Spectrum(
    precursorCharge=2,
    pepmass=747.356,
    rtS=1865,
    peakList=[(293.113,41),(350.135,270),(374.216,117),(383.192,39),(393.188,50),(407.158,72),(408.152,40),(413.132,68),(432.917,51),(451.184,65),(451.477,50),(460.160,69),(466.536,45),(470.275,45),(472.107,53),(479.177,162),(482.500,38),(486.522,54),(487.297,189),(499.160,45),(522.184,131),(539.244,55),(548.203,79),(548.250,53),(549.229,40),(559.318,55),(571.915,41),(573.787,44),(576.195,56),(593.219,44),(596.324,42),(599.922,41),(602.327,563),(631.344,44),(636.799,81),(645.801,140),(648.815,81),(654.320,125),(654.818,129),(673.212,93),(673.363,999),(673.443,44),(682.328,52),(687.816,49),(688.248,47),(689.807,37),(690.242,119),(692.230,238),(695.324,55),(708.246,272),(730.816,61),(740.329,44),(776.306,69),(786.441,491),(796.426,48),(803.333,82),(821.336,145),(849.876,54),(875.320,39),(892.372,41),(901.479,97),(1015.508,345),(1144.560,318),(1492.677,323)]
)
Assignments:
mz,ion
374.216,y3 +QAR
487.297,y4 +L
602.327,y5 +D
673.363,y6 +A
786.441,y7 +I
901.479,y8 +D
1015.508,y9 +N
1144.560,y10 +E
654.320,y11++ +Y
350.135,b3 +DAY
479.177,b4 +E
593.219,b5 +N
708.246,b6 +D
821.336,b7 +I
892.372,b8 +A
470.275,y4-NH3
645.801,y11-NH3++
576.195,b5-NH3
690.242,b6-H2O
803.333,b7-H2O
451.184,a4
293.113,int(YE)
407.158,int(YEN)
522.184,int(YEND)
654.818,y11++ isotope
Best hit: DAYENDIADLQAR 90%
Molecular formula: C62H96N18O25; Theoretical neutral mass: 1492.6794 Da; Share of listed intensity explained: 67%; Backbone bonds with an ion: 9 of 12; Source protein: Uncharacterized protein (BruAb1_0339, Q57F45); Position in protein: 74-86; Taxon: Brucella abortus; Measured neutral mass: 1492.697 Da; Order not shown by the fragments: D1-A2, Q11-R13

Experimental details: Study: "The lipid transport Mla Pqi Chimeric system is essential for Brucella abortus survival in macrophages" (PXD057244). Species sampled: Brucella abortus. Sample conditions: material: cell lysate; extract: Strep-tag affinity pull-down of MpcA (MagStrep XT beads). The proteins were cleaved with trypsin. Measurements were performed with timsTOF Pro as the instrument.